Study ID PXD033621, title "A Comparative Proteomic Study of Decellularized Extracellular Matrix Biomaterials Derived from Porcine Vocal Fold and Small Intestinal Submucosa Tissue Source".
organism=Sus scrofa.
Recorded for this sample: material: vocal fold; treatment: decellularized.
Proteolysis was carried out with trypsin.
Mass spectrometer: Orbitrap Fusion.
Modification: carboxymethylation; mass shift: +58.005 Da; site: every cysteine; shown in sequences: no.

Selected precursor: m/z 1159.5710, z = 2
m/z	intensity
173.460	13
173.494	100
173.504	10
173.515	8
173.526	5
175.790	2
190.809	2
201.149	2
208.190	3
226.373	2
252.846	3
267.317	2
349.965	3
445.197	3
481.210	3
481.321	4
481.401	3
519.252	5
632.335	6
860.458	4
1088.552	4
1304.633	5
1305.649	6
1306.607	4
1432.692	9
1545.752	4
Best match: LESDISQLQSEVEEVIQESR
Estimated confidence: 90%
Modifications: none
Elemental formula: C96H160N26O40
Calculated mass: 2317.1285 Da
Error: -0.5 ppm
Explained intensity: 18%
Protein's organism: Sus scrofa
Neutral mass: 2317.127 Da
Assignments:
445.197 b4
519.252 y4
632.335 y5
860.458 y7
1088.552 y9
1304.633 y11
1432.692 y12
1545.752 y13